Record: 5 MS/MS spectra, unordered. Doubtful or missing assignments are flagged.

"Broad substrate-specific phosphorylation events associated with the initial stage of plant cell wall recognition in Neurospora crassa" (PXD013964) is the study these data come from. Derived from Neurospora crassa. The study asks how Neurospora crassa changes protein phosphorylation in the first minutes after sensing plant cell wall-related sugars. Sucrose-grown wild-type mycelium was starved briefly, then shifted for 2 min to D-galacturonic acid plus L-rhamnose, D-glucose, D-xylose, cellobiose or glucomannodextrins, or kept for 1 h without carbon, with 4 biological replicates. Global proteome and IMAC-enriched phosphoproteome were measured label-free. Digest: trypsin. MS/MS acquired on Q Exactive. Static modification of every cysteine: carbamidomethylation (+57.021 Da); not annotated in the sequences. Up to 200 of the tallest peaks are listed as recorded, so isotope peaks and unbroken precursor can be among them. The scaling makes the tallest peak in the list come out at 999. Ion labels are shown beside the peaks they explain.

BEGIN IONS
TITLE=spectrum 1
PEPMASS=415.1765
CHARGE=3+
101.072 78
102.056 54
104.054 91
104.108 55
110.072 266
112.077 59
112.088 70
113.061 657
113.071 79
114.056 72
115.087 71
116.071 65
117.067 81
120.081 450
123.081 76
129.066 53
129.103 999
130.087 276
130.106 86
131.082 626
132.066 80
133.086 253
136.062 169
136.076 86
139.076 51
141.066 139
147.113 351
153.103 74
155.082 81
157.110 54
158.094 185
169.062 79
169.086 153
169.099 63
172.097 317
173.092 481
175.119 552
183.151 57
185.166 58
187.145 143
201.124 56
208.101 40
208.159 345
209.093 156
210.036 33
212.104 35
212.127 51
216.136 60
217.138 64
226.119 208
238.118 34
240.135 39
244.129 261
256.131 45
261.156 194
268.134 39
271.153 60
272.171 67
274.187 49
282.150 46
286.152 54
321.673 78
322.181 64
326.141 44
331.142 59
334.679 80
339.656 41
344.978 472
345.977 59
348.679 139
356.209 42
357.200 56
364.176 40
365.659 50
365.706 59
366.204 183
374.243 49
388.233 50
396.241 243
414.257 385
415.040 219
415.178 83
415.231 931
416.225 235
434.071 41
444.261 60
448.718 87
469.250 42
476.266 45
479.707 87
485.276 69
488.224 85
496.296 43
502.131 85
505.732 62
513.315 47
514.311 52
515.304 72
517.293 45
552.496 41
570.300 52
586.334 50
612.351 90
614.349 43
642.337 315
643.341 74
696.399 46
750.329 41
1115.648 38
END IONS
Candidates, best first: unidentified

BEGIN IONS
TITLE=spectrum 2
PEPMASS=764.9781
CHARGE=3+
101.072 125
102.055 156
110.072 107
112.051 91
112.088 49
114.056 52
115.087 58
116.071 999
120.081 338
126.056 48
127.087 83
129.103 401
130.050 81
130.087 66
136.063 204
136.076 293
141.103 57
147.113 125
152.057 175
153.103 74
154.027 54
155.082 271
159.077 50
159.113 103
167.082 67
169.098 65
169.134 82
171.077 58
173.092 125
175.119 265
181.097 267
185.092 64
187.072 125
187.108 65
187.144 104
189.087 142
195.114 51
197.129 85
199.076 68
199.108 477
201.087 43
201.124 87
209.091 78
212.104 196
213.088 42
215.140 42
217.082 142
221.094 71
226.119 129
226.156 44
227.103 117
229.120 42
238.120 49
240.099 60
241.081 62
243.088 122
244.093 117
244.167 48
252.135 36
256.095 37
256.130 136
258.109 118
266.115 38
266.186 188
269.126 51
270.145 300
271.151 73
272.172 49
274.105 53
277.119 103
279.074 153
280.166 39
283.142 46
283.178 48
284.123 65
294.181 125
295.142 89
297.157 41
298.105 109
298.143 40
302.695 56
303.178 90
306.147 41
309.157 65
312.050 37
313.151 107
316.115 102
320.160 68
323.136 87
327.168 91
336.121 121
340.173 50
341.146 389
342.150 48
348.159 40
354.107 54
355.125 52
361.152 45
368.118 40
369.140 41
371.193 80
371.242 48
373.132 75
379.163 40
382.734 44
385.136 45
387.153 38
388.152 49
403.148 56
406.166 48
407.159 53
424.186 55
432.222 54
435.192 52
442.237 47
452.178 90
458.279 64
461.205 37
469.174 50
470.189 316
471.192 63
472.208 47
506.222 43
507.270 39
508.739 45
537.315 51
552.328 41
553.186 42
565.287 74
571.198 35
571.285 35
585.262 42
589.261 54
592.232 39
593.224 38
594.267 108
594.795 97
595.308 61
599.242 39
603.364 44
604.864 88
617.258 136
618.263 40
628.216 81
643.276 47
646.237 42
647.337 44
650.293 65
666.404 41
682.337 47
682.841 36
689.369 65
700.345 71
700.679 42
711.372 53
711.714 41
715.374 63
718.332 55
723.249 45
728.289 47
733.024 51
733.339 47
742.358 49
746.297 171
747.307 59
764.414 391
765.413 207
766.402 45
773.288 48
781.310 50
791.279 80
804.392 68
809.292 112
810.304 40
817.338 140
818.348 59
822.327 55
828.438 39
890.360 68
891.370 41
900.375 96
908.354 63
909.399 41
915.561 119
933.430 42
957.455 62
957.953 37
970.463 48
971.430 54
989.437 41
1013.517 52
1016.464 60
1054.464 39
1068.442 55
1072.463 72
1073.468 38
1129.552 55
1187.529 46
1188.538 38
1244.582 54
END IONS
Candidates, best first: no confident match

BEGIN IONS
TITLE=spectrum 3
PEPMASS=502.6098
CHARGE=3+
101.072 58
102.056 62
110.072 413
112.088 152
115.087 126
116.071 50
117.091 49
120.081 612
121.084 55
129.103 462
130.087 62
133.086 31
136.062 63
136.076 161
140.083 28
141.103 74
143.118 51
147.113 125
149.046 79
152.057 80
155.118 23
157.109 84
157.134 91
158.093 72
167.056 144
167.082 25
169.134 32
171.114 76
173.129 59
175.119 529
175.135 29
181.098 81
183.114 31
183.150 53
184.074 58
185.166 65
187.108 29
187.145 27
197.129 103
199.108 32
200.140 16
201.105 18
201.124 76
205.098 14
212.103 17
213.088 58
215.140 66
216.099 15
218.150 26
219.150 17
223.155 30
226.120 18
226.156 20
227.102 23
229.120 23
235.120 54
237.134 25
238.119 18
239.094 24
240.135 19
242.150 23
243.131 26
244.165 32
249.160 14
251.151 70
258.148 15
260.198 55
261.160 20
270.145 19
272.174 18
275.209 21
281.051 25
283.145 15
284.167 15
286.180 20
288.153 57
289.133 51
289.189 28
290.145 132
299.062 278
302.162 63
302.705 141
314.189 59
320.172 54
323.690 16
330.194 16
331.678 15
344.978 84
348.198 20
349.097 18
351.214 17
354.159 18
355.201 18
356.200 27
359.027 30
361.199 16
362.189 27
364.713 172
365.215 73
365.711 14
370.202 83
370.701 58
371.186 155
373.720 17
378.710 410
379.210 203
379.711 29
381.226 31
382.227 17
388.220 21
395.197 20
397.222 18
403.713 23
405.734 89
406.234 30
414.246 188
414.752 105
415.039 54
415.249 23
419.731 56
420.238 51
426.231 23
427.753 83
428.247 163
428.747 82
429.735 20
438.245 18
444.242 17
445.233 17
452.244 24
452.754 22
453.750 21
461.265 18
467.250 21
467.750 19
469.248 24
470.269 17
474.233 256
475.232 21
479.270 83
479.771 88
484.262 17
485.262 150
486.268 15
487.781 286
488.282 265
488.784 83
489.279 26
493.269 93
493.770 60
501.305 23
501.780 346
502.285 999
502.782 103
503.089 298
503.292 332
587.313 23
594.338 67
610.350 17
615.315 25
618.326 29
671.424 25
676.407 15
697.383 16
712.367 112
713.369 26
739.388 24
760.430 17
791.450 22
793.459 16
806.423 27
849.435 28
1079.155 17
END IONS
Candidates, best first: unknown

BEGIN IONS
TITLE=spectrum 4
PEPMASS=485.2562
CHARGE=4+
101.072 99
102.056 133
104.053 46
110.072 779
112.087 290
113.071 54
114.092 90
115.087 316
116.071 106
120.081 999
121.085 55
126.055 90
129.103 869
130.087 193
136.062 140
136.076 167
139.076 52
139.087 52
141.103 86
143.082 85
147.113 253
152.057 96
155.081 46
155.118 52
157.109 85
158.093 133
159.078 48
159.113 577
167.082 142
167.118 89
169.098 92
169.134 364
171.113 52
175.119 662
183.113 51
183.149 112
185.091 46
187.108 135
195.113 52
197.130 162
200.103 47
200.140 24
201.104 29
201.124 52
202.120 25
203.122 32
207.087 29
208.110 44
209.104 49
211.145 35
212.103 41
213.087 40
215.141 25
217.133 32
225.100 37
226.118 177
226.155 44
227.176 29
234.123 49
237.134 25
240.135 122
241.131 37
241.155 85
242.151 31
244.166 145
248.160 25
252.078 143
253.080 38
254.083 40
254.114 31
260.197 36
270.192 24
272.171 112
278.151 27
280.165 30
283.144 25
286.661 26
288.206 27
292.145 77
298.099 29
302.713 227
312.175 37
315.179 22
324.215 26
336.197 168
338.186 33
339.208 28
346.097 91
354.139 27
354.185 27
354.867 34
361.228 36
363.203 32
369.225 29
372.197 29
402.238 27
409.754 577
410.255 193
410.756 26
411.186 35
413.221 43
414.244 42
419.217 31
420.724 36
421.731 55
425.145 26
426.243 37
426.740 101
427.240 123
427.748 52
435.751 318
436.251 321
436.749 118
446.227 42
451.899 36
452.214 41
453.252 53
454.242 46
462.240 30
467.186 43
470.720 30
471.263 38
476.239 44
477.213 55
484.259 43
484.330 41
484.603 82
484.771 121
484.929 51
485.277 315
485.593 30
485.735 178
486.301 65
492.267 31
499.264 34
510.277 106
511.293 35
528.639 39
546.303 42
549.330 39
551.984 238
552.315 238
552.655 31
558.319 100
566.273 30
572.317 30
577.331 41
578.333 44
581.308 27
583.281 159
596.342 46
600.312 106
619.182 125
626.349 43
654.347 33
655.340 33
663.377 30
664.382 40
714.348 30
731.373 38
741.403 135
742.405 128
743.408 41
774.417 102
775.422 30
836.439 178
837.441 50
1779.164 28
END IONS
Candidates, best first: unidentified

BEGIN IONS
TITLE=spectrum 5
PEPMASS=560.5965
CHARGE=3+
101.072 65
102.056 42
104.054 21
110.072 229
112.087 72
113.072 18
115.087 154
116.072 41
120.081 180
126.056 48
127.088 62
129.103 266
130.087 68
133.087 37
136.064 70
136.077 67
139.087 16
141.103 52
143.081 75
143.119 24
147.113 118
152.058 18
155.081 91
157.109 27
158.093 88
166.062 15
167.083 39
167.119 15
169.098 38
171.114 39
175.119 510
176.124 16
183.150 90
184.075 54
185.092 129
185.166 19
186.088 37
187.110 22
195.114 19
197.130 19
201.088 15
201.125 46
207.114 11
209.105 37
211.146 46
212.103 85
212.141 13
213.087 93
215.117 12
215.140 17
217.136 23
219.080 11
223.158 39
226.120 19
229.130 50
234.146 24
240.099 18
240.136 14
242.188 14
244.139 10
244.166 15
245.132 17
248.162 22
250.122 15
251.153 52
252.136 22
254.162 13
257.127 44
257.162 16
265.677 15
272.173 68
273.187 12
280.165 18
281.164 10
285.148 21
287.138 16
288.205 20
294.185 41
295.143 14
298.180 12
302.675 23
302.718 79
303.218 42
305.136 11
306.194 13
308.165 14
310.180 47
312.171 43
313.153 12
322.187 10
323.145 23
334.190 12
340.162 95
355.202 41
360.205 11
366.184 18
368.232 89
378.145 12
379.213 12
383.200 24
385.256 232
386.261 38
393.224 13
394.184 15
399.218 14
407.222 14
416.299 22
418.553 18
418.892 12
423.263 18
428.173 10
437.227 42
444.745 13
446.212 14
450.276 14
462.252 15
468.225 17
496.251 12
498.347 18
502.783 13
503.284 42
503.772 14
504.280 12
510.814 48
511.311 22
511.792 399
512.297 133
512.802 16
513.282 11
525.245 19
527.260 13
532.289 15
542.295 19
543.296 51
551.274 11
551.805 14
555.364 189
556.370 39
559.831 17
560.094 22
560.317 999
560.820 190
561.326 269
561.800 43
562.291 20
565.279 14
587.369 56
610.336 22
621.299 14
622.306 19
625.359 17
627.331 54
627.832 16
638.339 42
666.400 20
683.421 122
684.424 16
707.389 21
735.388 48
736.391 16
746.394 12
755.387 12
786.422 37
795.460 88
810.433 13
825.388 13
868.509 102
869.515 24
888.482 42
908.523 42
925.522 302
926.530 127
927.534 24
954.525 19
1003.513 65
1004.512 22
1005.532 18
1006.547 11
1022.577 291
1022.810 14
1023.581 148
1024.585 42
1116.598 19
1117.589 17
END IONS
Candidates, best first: not identified